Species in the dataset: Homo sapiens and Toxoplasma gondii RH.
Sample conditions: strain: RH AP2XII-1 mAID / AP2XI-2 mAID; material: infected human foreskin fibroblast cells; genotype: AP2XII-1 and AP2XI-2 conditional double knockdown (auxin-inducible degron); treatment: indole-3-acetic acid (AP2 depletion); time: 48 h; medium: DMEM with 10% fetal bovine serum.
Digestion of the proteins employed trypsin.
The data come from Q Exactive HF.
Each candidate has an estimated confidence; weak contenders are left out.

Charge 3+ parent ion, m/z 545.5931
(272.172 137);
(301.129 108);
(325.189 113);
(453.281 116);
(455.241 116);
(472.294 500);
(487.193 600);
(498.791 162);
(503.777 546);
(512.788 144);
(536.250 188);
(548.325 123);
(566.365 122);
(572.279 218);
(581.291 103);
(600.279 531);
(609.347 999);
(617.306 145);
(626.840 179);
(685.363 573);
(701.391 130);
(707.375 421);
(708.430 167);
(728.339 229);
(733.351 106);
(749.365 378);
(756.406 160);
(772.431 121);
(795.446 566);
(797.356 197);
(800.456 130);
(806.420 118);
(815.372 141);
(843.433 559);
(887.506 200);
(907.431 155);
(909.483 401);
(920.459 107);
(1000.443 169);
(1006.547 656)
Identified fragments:
y4: 536.25
y6: 749.37
y8: 907.43
b2: 301.13
b4: 487.19
b5: 600.28
b6: 728.34
b7: 815.37
b9: 1000.44
y5-H2O: 617.31
y6-CH4SO: 685.36
y7-CH4SO: 756.41
y8-CH4SO: 843.43
b7-H2O: 797.36
Sequences that fit:
1) HYGEIQSANVM[+15.9949]VDR [high, 99%]
Modified residues: oxidation on M11
Elemental formula: C68H107N21O24S
Precursor mass error: +3.4 ppm
Intensity explained: 38%
Backbone bonds with an ion: 8 of 13
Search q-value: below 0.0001
Measured neutral mass: 1633.757 Da
Order taken from the database: H1-Y2, G3-E4, M11-R14
Further peaks fit a co-eluting peptide: KPQVLPHSHVEEDTDPNSVHSIPR/5 at m/z 544.48, with y2 272.17, b4 453.28, b5 566.37, y5 609.35, y7 795.45, b8 887.51, y9 1006.55